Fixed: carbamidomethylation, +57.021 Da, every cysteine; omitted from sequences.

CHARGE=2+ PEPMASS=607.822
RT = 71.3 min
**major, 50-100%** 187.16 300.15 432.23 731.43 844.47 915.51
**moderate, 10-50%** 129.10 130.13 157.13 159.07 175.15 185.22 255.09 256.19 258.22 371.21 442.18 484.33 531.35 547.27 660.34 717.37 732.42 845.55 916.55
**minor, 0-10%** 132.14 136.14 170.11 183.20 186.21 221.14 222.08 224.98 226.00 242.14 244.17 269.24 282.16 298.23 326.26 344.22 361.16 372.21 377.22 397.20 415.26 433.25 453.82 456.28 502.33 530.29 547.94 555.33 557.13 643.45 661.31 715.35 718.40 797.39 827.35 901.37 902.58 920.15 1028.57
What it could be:
1. DALALALDQER (prob. 99%)
Mods: none | Theoretical neutral mass: 1213.6303 Da | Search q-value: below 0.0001 | From protein: Ferritin BfrB (bfrB, A0R647) | Taxon: Mycolicibacterium smegmatis | Residues the ladder does not order: D1-A2, Q9-E10
Fragment ions: 175.15 -> y1; 432.23 -> y3; 547.27 -> y4; 660.34 -> y5; 731.43 -> y6; 844.47 -> y7; 915.51 -> y8; 1028.57 -> y9; 187.16 -> b2; 300.15 -> b3; 371.21 -> b4; 484.33 -> b5; 555.33 -> b6; 157.13 -> y1-H2O; 415.26 -> y3-NH3; 530.29 -> y4-NH3; 827.35 -> y7-NH3; 170.11 -> b2-NH3; 282.16 -> b3-H2O; 159.07 -> a2; 456.28 -> a5; 372.21 -> b4 13C; 433.25 -> y3 13C; 661.31 -> y5 13C; 732.42 -> y6 13C; 845.55 -> y7 13C; 916.55 -> y8 13C

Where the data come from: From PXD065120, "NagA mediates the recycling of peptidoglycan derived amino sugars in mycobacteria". The biological source of the sample is Mycolicibacterium smegmatis. Conditions of this sample: material: whole cells; medium: Middlebrook 7H9; time: mid-exponential phase (OD600 0.8); genotype: wild type. Cleaved with trypsin. The instrument was Orbitrap Fusion. Fragment m/z values are accurate only to about 0.5.